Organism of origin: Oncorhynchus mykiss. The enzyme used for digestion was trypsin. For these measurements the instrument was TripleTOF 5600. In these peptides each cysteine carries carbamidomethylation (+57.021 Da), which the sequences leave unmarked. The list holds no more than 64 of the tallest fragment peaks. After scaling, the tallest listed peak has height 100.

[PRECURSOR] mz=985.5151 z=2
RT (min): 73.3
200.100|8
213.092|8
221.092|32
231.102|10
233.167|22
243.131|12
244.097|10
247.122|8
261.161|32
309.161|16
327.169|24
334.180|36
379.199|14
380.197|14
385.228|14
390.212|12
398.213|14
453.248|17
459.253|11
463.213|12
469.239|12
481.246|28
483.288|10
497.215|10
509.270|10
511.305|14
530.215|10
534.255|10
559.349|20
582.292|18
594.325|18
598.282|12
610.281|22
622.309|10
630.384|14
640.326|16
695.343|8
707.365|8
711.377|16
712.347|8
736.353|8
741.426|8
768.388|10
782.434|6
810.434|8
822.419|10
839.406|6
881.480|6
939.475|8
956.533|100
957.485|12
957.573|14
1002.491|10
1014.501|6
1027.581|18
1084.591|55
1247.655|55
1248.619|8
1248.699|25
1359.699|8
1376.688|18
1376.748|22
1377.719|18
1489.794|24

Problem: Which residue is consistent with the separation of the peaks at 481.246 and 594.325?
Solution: Delta = 113.079; match: leucine or isoleucine (L/I) (residue mass 113.084).

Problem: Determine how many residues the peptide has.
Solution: Residue count: 18.

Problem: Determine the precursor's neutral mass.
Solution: Mass (neutral) 1969.016 Da, computed as (m/z − 1.00728) × 2.

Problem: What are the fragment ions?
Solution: y5 = 559.349, y6 = 630.384, y9 = 956.533, y10 = 1027.581, y11 = 1084.591, y12 = 1247.655, y13 = 1376.688, y14 = 1489.794, b2 = 221.092, b3 = 334.180, b4 = 481.246, b5 = 594.325, b9 = 1014.501, y7-17 = 741.426, y13-17 = 1359.699, y15-17(2+) = 810.434, a4 = 453.248, IF-28 internal = 233.167, IF internal = 261.161, PTQ internal = 327.169

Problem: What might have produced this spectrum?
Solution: GYIFLEYGAPTQALEAVK, probability 0.99